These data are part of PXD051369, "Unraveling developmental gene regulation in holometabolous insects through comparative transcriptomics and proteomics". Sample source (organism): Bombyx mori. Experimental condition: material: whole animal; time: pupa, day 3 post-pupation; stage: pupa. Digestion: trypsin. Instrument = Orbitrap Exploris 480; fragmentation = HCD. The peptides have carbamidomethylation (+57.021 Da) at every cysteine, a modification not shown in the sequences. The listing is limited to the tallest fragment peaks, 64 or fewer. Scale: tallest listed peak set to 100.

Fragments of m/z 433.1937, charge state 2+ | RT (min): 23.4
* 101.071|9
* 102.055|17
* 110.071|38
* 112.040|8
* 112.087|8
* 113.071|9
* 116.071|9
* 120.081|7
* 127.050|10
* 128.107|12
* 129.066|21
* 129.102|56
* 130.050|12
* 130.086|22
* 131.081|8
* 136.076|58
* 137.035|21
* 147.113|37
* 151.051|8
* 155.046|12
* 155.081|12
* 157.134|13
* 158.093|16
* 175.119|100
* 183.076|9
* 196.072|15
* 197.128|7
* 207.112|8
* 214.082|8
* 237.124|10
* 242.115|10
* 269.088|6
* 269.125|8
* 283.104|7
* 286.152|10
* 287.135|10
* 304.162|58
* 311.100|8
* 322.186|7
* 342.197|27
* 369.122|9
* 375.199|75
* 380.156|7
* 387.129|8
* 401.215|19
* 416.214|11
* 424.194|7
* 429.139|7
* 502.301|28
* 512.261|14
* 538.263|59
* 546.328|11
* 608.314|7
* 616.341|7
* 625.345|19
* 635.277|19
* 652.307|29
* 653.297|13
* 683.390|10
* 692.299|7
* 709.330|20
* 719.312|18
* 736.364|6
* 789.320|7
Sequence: [Acetyl]-NGNYAER [fairly high, 90%]
Modifications: acetylation on the N-terminus; Molecular formula: C35H52N12O14; Monoisotopic mass: 864.3726 Da; Precursor error: +0.3 ppm; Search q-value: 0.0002; Order not fixed by the main ion series: none
Interpreted peaks:
- y1, 175.119
- y2, 304.162
- y3, 375.199
- y4, 538.263
- y5, 652.307
- y6, 709.330
- b2, 214.082
- y1-17, 158.093
- y2-18, 286.152
- y2-17, 287.135
- y5-17, 635.277
- y6-17, 692.299
- b2-18, 196.072
- b3-17, 311.100
- a1, 129.066
- immonium E, 102.055
- immonium R-17, 112.087
- immonium Y, 136.076